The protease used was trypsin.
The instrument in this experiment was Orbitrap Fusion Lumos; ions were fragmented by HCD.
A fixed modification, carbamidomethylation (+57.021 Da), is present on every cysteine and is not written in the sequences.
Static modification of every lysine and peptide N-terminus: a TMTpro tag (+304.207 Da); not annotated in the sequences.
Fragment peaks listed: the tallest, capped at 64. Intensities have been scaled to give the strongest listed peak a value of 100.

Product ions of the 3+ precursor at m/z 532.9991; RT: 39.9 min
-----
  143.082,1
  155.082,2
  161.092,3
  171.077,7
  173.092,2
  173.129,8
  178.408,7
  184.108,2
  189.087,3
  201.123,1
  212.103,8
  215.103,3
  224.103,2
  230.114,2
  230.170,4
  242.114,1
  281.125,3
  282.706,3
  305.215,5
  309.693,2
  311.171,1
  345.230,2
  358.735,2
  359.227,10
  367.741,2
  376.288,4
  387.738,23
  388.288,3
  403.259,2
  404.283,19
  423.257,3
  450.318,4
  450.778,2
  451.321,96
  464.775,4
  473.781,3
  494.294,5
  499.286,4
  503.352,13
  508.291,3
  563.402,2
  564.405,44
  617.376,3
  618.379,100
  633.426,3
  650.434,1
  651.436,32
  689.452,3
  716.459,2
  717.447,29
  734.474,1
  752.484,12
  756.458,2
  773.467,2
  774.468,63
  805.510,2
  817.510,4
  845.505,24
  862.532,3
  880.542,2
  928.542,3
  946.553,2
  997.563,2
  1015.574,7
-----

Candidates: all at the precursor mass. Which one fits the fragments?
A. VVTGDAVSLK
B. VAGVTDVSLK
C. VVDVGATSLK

VVDVGATSLK, option C. Totals of matched b and y ions: 7 for A, 6 for B and 13 for C.

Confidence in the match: almost certain
Labelled peaks: [(451.321, "y1 +K"), (564.405, "y2 +L"), (282.706, "y2++"), (651.436, "y3 +S"), (752.484, "y4 +T"), (880.542, "y6 +GA"), (404.283, "b1 +V"), (503.352, "b2 +V"), (618.379, "b3 +D"), (717.447, "b4 +V"), (774.468, "b5 +G"), (845.505, "b6 +A"), (946.553, "b7 +T"), (633.426, "y3-H2O"), (734.474, "y4-H2O"), (367.741, "y4-H2O++"), (805.510, "y5-H2O"), (403.259, "y5-H2O++"), (862.532, "y6-H2O"), (756.458, "b5-H2O"), (928.542, "b7-H2O"), (1015.574, "b8-H2O"), (376.288, "a1"), (689.452, "a4"), (817.510, "a6"), (155.082, "AT-H2O internal"), (161.092, "TS-CO internal"), (171.077, "TS-H2O internal"), (173.092, "AT internal"), (173.129, "SL-CO internal"), (189.087, "TS internal"), (201.123, "SL internal"), (212.103, "GAT-H2O internal"), (215.103, "VD internal"), (230.114, "GAT internal"), (305.215, "intact tag")]